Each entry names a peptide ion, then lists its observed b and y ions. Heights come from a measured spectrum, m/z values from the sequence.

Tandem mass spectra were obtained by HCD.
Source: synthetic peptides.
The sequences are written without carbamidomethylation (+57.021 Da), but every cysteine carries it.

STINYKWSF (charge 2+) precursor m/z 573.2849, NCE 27
* 166.086 -> 460 "y1"
* 189.087 -> 520 "b2"
* 253.118 -> 310 "y2"
* 302.171 -> 40 "b3"
* 416.214 -> 110 "b4"
* 439.198 -> 80 "y3"
* 447.229 -> 20 "b7++"
* 479.245 -> 210 "y7++"
* 490.745 -> 30 "b8++"
* 529.769 -> 30 "y8++"
* 567.293 -> 300 "y4"
* 579.277 -> 90 "b5"
* 707.372 -> 40 "b6"
* 730.356 -> 440 "y5"
* 844.399 -> 1000 "y6"
* 893.452 -> 170 "b7"
* 957.483 -> 500 "y7"
* 980.484 -> 210 "b8"
* 1058.531 -> 20 "y8"

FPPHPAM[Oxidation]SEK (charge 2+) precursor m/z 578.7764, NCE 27
* 147.113 -> 90 "y1"
* 245.128 -> 370 "b2"
* 324.169 -> 60 "b6++"
* 408.189 -> 150 "y7++"
* 456.716 -> 260 "y8++"
* 479.240 -> 80 "b4"
* 505.242 -> 810 "y9++"
* 678.313 -> 400 "y6"
* 815.372 -> 60 "y7"
* 912.424 -> 1000 "y8"
* 1010.440 -> 80 "b9"

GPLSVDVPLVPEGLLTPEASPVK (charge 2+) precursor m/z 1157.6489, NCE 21
* 147.113 -> 10 "y1"
* 268.166 -> 30 "b3"
* 343.234 -> 60 "y3"
* 355.198 -> 40 "b4"
* 430.266 -> 40 "y4"
* 454.266 -> 110 "b5"
* 501.303 -> 20 "y5"
* 569.293 -> 200 "b6"
* 668.361 -> 1000 "b7"
* 669.369 -> 200 "y13++"
* 727.398 -> 180 "y7"
* 765.414 -> 20 "b8"
* 823.972 -> 70 "y16++"
* 828.446 -> 70 "y8"
* 873.506 -> 40 "y17++"
* 878.498 -> 100 "b9"
* 941.530 -> 40 "y9"
* 977.567 -> 790 "b10"
* 1024.070 -> 30 "y20++"
* 1111.636 -> 30 "y11"
* 1203.662 -> 20 "b12"
* 1337.731 -> 830 "y13"
* 1436.800 -> 60 "y14"
* 1486.852 -> 20 "b15"
* 1549.884 -> 20 "y15"
* 1587.899 -> 40 "b16"
* 1646.936 -> 760 "y16"
* 1746.005 -> 40 "y17"
* 1861.032 -> 50 "y18"

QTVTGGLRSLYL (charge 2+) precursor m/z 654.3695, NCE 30
* 132.102 -> 103 "y1"
* 230.114 -> 293 "b2"
* 295.165 -> 293 "y2"
* 329.182 -> 69 "b3"
* 588.822 -> 52 "b11++"
* 651.382 -> 103 "y5"
* 764.466 -> 52 "y6"
* 821.488 -> 121 "y7"
* 878.509 -> 741 "y8"
* 979.557 -> 1000 "y9"
* 1013.574 -> 121 "b10"
* 1078.625 -> 552 "y10"
* 1179.673 -> 86 "y11"

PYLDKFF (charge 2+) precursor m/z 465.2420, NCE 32
* 166.086 -> 630 "y1"
* 261.123 -> 1000 "b2"
* 313.155 -> 380 "y2"
* 374.207 -> 270 "b3"
* 382.703 -> 180 "b6++"
* 441.250 -> 420 "y3"
* 489.234 -> 480 "b4"
* 556.277 -> 250 "y4"
* 617.329 -> 200 "b5"
* 669.361 -> 360 "y5"
* 832.424 -> 300 "y6"

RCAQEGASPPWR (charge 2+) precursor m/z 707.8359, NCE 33
* 175.119 -> 750 "y1"
* 555.304 -> 500 "y4"
* 645.277 -> 250 "b5"
* 770.394 -> 500 "y7"
* 860.368 -> 1000 "b8"
* 1240.553 -> 250 "b11"
* 1258.563 -> 500 "y11"

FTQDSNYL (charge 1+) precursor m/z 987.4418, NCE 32
* 249.123 -> 910 "b2"
* 295.165 -> 380 "y2"
* 377.182 -> 360 "b3"
* 492.209 -> 1000 "b4"
* 579.241 -> 340 "b5"
* 693.284 -> 370 "b6"
* 856.347 -> 750 "b7"

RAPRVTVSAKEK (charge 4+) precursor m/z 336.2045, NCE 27
* 147.113 -> 130 "y1"
* 227.810 -> 43 "b6+++"
* 228.146 -> 87 "b2"
* 241.153 -> 174 "b4++"
* 276.155 -> 152 "y2"
* 281.663 -> 87 "y5++"
* 290.688 -> 109 "b5++"
* 341.211 -> 1000 "b6++"
* 390.746 -> 543 "b7++"
* 399.235 -> 152 "b11+++"
* 404.250 -> 174 "y3"
* 434.262 -> 522 "b8++"
* 469.780 -> 217 "b9++"
* 475.287 -> 239 "y4"
* 533.828 -> 152 "b10++"
* 557.833 -> 65 "y10++"
* 562.320 -> 283 "y5"

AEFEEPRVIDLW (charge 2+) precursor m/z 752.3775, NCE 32
* 201.087 -> 450 "b2"
* 205.097 -> 560 "y1"
* 318.181 -> 160 "y2"
* 348.155 -> 110 "b3"
* 477.198 -> 70 "b4"
* 593.791 -> 20 "b10++"
* 606.241 -> 20 "b5"
* 801.462 -> 30 "y6"
* 859.394 -> 40 "b7"
* 898.515 -> 940 "y7"
* 958.463 -> 70 "b8"
* 1027.557 -> 280 "y8"
* 1071.547 -> 160 "b9"
* 1156.600 -> 370 "y9"
* 1186.574 -> 1000 "b10"
* 1299.658 -> 370 "b11"
* 1303.668 -> 350 "y10"

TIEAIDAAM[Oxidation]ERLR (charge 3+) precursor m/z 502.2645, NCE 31
* 175.119 -> 40 "y1"
* 215.139 -> 220 "b2"
* 344.182 -> 40 "b3"
* 396.213 -> 10 "y6++"
* 415.219 -> 20 "b4"
* 431.732 -> 210 "y7++"
* 444.304 -> 20 "y3"
* 489.245 -> 110 "y8++"
* 528.303 -> 70 "b5"
* 545.787 -> 120 "y9++"
* 581.306 -> 280 "y10++"
* 645.827 -> 1000 "y11++"
* 702.369 -> 30 "y12++"

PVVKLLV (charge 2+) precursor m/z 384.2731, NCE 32
* 118.086 -> 370 "y1"
* 197.128 -> 1000 "b2"
* 231.170 -> 320 "y2"
* 269.192 -> 200 "b5++"
* 296.197 -> 380 "b3"
* 325.734 -> 220 "b6++"
* 344.254 -> 50 "y3"
* 424.292 -> 340 "b4"
* 472.349 -> 450 "y4"
* 537.376 -> 430 "b5"
* 571.418 -> 440 "y5"
* 650.460 -> 120 "b6"
* 670.486 -> 140 "y6"

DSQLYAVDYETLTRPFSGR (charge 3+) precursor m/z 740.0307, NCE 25
* 203.066 -> 30 "b2"
* 331.125 -> 190 "b3"
* 444.209 -> 150 "b4"
* 517.791 -> 20 "y9++"
* 563.294 -> 10 "y5"
* 582.312 -> 10 "y10++"
* 607.272 -> 40 "b5"
* 663.844 -> 100 "y11++"
* 678.309 -> 30 "b6"
* 721.357 -> 220 "y12++"
* 770.891 -> 270 "y13++"
* 777.378 -> 10 "b7"
* 806.410 -> 650 "y14++"
* 887.942 -> 1000 "y15++"
* 944.484 -> 390 "y16++"
* 1008.513 -> 30 "y17++"

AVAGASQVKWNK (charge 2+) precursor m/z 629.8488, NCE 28
* 147.113 -> 90 "y1"
* 171.113 -> 420 "b2"
* 242.150 -> 110 "b3"
* 261.156 -> 140 "y2"
* 299.171 -> 100 "b4"
* 370.208 -> 70 "b5"
* 445.248 -> 50 "y7++"
* 447.235 -> 160 "y3"
* 457.241 -> 30 "b6"
* 480.767 -> 50 "y8++"
* 509.277 -> 280 "y9++"
* 544.796 -> 1000 "y10++"
* 575.330 -> 160 "y4"
* 585.299 -> 50 "b7"
* 594.330 -> 130 "y11++"
* 674.398 -> 120 "y5"
* 684.367 -> 80 "b8"
* 802.457 -> 80 "y6"
* 812.462 -> 20 "b9"
* 889.489 -> 350 "y7"
* 960.526 -> 130 "y8"
* 998.542 -> 90 "b10"
* 1017.548 -> 380 "y9"
* 1088.585 -> 690 "y10"
* 1112.585 -> 70 "b11"